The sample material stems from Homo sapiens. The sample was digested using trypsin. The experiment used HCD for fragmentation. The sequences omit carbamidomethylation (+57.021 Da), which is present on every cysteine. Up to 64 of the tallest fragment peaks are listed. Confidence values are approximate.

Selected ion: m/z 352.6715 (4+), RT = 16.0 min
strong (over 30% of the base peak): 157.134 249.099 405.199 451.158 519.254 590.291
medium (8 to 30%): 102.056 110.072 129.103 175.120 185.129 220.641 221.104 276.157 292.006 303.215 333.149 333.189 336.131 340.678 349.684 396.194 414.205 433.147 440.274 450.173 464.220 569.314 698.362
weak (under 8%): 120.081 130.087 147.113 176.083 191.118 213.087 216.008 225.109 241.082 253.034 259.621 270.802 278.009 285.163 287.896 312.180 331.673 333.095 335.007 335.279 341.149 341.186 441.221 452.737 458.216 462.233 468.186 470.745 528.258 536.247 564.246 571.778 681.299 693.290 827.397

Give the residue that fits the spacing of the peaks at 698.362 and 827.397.
The residue matching the gap of 129.035 is glutamate (E), residue mass 129.043.

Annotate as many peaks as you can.
y1: 147.113
y2: 303.215
y3: 440.274
y3^2: 220.641
y4: 569.314
y4^2: 285.163
y5: 698.362
y5^2: 349.684
y6: 827.397
y6^2: 414.205
y7^2: 470.745
y8^2: 528.258
y9^2: 571.778
b4: 468.186
y1-H2O: 129.103
y1-NH3: 130.087
y4-H2O^2: 276.157
y5-H2O^2: 340.678
y6-H2O^2: 405.199
y7-NH3^2: 462.233
y8-H2O^2: 519.254
b2-NH3: 249.099
b3-NH3: 336.131
b4-H2O: 450.173
b4-NH3: 451.158
b5-NH3: 564.246
b6-NH3: 693.290
E immonium: 102.056
H immonium: 110.072

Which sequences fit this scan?
QHSDLEEEHRK, 99%

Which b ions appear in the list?
b4.

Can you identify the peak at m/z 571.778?
The ion y9^2 gives the peak at m/z 571.778; it corresponds to the last 9 residues (SDLEEEHRK), charge 2+.

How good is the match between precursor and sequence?
The calculated m/z equals 352.6707; accordingly, the error equals +2.2 ppm.